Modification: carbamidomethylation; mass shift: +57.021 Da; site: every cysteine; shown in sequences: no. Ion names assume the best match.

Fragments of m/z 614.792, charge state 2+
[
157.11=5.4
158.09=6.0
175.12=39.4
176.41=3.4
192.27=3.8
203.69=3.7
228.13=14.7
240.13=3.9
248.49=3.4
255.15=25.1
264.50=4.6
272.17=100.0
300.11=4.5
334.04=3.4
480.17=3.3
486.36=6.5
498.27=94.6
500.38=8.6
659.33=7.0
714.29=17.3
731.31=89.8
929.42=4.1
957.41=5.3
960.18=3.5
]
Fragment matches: {"175.12": "y(1) +R", "272.17": "y(2) +P", "498.27": "y(4) +PE", "731.31": "b(6)", "957.41": "b(8) +PE", "157.11": "y(1)-18", "158.09": "y(1)-17", "255.15": "y(2)-17", "300.11": "b(2)-17", "714.29": "b(6)-17", "929.42": "a(8)"}
Peptide call: RCTPTDPEPR
Match confidence: probable
Elemental formula: C49H81N17O18S
Share of listed intensity explained: 85%
Cleavages seen: 3 of 9
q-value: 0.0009
Neutral mass: 1227.569 Da
Residues the ladder does not order: R1-D6, P7-E8

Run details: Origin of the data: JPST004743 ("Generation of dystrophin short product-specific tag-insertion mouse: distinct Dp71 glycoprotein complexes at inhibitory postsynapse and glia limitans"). The material is from Mus musculus. Digestion: trypsin. Spectra from Q Exactive, fragmentation method HCD.